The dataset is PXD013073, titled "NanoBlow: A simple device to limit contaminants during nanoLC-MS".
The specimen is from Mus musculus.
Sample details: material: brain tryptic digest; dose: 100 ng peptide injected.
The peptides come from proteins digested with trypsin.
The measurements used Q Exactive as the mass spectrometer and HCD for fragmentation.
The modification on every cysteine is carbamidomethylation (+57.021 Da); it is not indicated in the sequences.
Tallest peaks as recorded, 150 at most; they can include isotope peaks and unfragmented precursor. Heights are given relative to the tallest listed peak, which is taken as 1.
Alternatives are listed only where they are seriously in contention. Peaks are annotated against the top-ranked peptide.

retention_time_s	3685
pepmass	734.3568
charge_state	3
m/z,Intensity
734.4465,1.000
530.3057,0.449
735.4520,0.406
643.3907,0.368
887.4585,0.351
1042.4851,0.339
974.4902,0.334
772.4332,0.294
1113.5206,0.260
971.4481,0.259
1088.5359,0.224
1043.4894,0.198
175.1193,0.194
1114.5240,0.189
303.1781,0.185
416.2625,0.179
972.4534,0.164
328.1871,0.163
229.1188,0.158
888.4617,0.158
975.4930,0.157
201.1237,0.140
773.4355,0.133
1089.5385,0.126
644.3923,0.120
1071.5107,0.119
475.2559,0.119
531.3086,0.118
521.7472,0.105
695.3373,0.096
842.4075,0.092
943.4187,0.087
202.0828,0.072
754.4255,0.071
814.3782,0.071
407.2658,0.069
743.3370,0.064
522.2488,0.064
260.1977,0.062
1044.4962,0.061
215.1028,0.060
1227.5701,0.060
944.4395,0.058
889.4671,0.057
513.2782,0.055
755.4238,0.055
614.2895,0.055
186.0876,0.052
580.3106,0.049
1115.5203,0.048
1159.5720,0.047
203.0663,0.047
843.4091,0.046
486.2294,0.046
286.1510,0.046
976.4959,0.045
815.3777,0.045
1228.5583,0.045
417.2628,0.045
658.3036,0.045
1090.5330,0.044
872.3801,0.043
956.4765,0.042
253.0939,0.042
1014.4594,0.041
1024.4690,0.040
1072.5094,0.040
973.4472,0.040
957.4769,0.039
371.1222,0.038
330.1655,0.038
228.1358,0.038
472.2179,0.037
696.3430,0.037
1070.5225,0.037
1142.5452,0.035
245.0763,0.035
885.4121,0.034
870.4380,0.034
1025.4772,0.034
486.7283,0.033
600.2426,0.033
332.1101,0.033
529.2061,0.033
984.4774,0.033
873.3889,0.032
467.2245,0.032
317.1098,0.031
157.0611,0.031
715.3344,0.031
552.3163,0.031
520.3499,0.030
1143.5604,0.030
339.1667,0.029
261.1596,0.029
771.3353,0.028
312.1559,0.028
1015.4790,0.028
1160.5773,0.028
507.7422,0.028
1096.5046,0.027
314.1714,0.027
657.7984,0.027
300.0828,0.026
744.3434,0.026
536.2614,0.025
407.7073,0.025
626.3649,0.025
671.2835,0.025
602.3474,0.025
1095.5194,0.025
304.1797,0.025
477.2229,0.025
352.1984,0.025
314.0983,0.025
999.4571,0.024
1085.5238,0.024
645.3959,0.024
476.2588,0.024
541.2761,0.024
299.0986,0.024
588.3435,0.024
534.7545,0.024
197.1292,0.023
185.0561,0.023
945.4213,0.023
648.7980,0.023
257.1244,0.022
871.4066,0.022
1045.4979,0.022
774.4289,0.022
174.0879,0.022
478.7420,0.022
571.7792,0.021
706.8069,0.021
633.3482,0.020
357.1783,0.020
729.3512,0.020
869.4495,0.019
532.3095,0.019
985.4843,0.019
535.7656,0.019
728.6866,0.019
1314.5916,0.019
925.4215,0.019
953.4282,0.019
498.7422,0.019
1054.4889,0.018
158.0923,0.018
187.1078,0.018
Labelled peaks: 175.12 y1 +R, 303.18 y2 +Q, 416.26 y3 +L, 530.31 y4 +N, 643.39 y5 +L, 772.43 y6 +E, 887.46 y7 +D, 974.49 y8 +S, 1088.54 y9 +N, 1159.57 y10 +A, 229.12 b2 +VE, 330.17 b3 +T, 580.31 b5 +LH, 695.34 b6 +D, 842.41 b7 +F, 971.45 b8 +E, 486.23 b8++, 1042.49 b9 +A, 521.75 b9++, 1113.52 b10 +A, 1227.57 b11 +N, 614.29 b11++, 1314.59 b12 +S, 657.80 b12++, 158.09 y1-NH3, 286.15 y2-NH3, 513.28 y4-NH3, 626.36 y5-NH3, 754.43 y6-H2O, 869.45 y7-H2O, 870.44 y7-NH3, 956.48 y8-H2O, 478.74 y8-H2O++, 1070.52 y9-H2O, 1071.51 y9-NH3, 535.77 y9-H2O++, 536.26 y9-NH3++, 1142.55 y10-NH3, 571.78 y10-NH3++, 312.16 b3-H2O, 339.17 b6-H2O++, 477.22 b8-H2O++, 1024.47 b9-H2O, 1095.52 b10-H2O, 648.80 b12-H2O++, 706.81 b13-NH3++, 201.12 a2, 552.32 a5, 1085.52 a10, 728.69 prec-NH3+++, 174.09 int NS-CO, 185.06 int SD-H2O, 186.09 int AN, 202.08 int NS, 203.07 int SD, 228.14 int LN, 245.08 int DE, 253.09 int HD, 257.12 int AAN, 299.10 int NSD-H2O, 314.10 int SDE-H2O, 317.11 int NSD, 332.11 int SDE, 352.20 int TLH, 357.18 int ELN, 467.22 int TLHD, 529.21 int HDFE, 304.18 y2 13C, 417.26 y3 13C, 486.73 b8++ 13C, 522.25 b9++ 13C, 531.31 y4 13C, 532.31 y4 13C2, 644.39 y5 13C, 645.40 y5 13C2, 696.34 b6 13C, 755.42 y6-H2O 13C, 773.44 y6 13C, 843.41 b7 13C, 888.46 y7 13C, 889.47 y7 13C2, 957.48 y8-H2O 13C, 972.45 b8 13C, 975.49 y8 13C, 976.50 y8 13C2, 1025.48 b9-H2O 13C, 1043.49 b9 13C, 1044.50 b9 13C2, 1045.50 b9 13C3, 1072.51 y9-NH3 13C, 1089.54 y9 13C, 1090.53 y9 13C2, 1114.52 b10 13C, 1115.52 b10 13C2, 1160.58 y10 13C
Shortlist:
  VETLHDFEAANSDELNLQR, high, 99%
Modifications: none; Precursor mass error: +4.1 ppm